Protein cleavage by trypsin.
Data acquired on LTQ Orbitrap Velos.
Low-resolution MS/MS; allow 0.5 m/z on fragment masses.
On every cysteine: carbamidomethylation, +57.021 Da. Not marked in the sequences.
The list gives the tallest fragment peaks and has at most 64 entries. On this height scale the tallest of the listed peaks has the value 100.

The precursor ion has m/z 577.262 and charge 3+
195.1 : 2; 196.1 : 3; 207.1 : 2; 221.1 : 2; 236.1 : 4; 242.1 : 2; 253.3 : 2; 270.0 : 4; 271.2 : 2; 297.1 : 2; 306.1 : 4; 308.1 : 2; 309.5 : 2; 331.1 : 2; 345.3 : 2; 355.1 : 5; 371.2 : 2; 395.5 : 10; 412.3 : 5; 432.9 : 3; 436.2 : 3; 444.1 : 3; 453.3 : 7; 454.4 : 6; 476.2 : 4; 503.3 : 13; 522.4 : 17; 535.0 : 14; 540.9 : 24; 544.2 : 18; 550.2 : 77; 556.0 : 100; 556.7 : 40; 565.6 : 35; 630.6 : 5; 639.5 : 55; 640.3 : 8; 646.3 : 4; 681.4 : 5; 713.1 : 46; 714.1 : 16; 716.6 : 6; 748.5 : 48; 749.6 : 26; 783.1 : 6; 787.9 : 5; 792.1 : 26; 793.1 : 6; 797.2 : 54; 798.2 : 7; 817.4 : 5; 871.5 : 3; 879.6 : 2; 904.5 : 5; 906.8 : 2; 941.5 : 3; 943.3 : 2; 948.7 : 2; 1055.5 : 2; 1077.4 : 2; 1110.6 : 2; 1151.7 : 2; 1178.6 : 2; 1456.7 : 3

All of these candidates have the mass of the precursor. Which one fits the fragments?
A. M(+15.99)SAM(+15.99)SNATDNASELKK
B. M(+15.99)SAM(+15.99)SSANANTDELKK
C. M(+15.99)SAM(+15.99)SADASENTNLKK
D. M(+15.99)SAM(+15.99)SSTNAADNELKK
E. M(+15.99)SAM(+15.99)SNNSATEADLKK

Best fit: A

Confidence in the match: 0.99
Peak identities: 306.1: b3, 371.2: y3-NH3, 395.5: y7++, 503.3: y9++, 522.4: y15-H2O+++ or b5-H2O, 639.5: y12++, 713.1: y13++, 748.5: y14++, 792.1: y15++, 904.5: y8, 941.5: b9, 1055.5: b10